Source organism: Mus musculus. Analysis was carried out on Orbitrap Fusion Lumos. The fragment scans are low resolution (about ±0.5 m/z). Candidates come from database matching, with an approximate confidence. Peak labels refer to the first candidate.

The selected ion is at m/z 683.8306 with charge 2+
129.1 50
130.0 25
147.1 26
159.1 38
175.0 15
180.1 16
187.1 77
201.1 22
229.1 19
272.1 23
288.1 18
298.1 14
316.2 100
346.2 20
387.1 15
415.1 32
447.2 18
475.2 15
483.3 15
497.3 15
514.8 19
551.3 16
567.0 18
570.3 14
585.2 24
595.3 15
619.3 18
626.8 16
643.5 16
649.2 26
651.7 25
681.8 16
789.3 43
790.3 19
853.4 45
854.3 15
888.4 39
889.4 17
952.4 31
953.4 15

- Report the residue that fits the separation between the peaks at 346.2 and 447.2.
  The residue matching the gap of 101.0 is threonine (T), residue mass 101.0.

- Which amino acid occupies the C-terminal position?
  The residue is lysine (K).

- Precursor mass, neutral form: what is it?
  Mass (neutral) 1365.647 Da, computed as (m/z − 1.00728) × 2.

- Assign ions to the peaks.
  316.2 = b3 | 187.1 = b2 | 129.1 = y1-H2O | 853.4 = y9 | 159.1 = a2 | 415.1 = b4 | 952.4 = y10 | 649.2 = y7 | 147.1 = y1 | 272.1 = y3-NH3 | 201.1 = y2-NH3 | 346.2 = y4 | 447.2 = y5 | 288.1 = a3 | 854.3 = y9 iso1 | 387.1 = a4 | 953.4 = y10 iso1 | 298.1 = b3-H2O

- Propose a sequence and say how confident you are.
  DAEVVGM(+15.99)TTTGAAK, 99%

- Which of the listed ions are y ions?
  y1, y4, y5, y7, y9 and y10.

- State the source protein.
  NFX1-type zinc finger-containing protein 1 (Znfx1, Q8R151), residues 970 to 983.

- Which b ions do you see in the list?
  b2, b3 and b4.